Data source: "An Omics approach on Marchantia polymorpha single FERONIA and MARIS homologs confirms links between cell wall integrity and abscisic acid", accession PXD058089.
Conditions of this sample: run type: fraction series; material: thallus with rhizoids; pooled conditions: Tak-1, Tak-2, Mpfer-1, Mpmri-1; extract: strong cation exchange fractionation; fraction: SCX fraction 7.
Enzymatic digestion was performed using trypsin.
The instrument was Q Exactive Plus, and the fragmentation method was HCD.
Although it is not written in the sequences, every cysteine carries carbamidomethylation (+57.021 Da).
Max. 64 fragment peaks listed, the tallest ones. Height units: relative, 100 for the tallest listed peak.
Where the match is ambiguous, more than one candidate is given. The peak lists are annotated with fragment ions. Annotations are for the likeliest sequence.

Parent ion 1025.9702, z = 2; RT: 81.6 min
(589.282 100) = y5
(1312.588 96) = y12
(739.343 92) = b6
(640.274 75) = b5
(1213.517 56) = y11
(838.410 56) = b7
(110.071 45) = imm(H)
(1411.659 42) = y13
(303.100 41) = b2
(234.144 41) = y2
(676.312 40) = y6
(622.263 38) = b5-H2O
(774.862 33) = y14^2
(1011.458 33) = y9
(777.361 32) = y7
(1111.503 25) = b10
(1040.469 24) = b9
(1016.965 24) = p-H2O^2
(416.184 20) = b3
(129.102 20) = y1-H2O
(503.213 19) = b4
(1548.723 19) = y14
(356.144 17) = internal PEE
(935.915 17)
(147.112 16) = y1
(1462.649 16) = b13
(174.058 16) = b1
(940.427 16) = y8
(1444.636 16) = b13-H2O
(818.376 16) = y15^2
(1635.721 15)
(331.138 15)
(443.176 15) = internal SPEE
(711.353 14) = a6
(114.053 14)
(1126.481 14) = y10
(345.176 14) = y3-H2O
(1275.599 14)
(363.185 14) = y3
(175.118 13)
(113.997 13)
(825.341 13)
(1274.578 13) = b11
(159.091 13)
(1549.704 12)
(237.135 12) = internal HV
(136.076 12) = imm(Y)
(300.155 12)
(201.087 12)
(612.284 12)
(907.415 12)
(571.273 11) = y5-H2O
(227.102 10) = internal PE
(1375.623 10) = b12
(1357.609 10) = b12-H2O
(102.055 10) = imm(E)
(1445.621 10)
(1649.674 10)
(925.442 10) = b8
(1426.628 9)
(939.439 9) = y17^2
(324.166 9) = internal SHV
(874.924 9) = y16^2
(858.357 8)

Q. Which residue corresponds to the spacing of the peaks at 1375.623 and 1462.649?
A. With a residue mass of 87.032, serine (S) matches the gap of 87.026.

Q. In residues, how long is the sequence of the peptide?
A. Peptide length = 18 residues.

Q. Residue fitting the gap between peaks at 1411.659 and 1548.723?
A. The gap amounts to 137.064; the matching residue is histidine (H) at residue mass 137.059.

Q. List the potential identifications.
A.
1) [Acetyl]-MELSHVVSDAYTSPEESK: 99%

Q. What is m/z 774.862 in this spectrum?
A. It is y14^2 at m/z 774.862: the last 14 residues (HVVSDAYTSPEESK), charge 2+.

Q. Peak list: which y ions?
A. y1, y2, y3, y5, y6, y7, y8, y9, y10, y11, y12, y13, y14, y15, y16 and y17.

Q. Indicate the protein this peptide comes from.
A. Tubby C-terminal domain-containing protein (AXG93_107s1010, A0A176WI07), residues 133 to 150; number of other genes with the same peptide: 1.

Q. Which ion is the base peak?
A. Identity of m/z 589.282: y5 - the last 5 residues (PEESK), charge 1+.